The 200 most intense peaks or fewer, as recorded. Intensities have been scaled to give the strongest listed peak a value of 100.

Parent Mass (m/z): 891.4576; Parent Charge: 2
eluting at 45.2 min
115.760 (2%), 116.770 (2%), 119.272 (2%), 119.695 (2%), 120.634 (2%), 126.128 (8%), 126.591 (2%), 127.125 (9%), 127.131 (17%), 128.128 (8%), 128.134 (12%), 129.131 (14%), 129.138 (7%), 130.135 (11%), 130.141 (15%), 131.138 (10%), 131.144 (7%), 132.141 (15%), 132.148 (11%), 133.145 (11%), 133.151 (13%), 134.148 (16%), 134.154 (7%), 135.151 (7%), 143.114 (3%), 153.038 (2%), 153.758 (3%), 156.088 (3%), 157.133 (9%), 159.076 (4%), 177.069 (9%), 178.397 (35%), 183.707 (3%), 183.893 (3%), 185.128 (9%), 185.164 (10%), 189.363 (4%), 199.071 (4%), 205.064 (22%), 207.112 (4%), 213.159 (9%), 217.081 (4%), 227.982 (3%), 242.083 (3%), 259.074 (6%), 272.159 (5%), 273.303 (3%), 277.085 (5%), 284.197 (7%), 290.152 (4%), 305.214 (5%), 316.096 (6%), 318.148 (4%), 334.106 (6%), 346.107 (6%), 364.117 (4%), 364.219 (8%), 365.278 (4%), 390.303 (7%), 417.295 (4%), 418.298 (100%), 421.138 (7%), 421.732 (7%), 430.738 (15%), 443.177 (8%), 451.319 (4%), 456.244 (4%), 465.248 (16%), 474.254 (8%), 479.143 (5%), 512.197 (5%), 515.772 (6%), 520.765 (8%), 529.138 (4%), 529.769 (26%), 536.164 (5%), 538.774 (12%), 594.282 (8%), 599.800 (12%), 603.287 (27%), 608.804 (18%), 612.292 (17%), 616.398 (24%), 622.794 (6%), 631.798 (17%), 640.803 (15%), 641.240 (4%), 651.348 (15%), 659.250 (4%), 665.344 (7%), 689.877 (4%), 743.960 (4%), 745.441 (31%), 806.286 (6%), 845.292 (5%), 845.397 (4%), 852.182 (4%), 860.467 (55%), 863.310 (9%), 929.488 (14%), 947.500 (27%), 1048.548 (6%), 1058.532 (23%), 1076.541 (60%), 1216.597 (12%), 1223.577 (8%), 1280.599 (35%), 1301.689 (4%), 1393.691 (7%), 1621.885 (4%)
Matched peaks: b1 at 418.298 | b3 at 616.398 | b4 at 745.441 | b5 at 860.467 | b6 at 947.500 | b7 at 1076.541 | b8 at 1223.577 | b9 at 1280.599 | b10 at 1393.691 | y2-H2O at 159.076 | y3-H2O at 272.159 | b6-H2O at 929.488 | b7-H2O at 1058.532 | b9-CH4SO at 1216.597 | a1 at 390.303 | a7 at 1048.548 | int. LA-CO at 157.133 | int. M(ox)G-CO at 177.069 | int. LA at 185.128 | int. LV-CO at 185.164 | int. SE-H2O at 199.071 | int. M(ox)G at 205.064 | int. LV at 213.159 | int. SE at 217.081 | int. EM(ox)-H2O at 259.074 | int. EM(ox) at 277.085 | int. VLA at 284.197 | int. EM(ox)G-H2O at 316.096 | int. M(ox)GL at 318.148 | int. EM(ox)G at 334.106 | int. SEM(ox)-H2O at 346.107 | int. SEM(ox) at 364.117 | int. SEM(ox)G at 421.138 | int. PTED at 443.177 | int. DSEM(ox) at 479.143 | int. PTEDSE at 659.250 | cleaved tag at 305.214 | tag reporter at 126.128 | tag reporter at 127.125 | tag reporter at 127.131 | tag reporter at 128.128 | tag reporter at 128.134 | tag reporter at 129.131 | tag reporter at 129.138 | tag reporter at 130.135 | tag reporter at 130.141 | tag reporter at 131.138 | tag reporter at 131.144 | tag reporter at 132.141 | tag reporter at 132.148 | tag reporter at 133.145 | tag reporter at 133.151 | tag reporter at 134.148 | tag reporter at 134.154 | tag reporter at 135.151
Candidates, best first: {"(tmtpro)-LPTEDSEM(ox)GLVLAS": 0.99}
Modified residues: a TMTpro tag on the N-terminus and oxidation on M8
Chemical formula: C70[13C]7H129N15[15N]2O28S
Mass error: -4.6 ppm
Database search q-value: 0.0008
Taxon: Saccharomyces cerevisiae

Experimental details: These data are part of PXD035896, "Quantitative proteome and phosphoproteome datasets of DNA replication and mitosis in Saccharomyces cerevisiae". Source organism: Saccharomyces cerevisiae. Recorded for this sample: strain: W303; material: cells; genotype: wild type; medium: YEPD (yeast extract, peptone, glucose); method: TMT isobaric labelling. The proteins underwent trypsin digestion. Note that fragmentation was by HCD.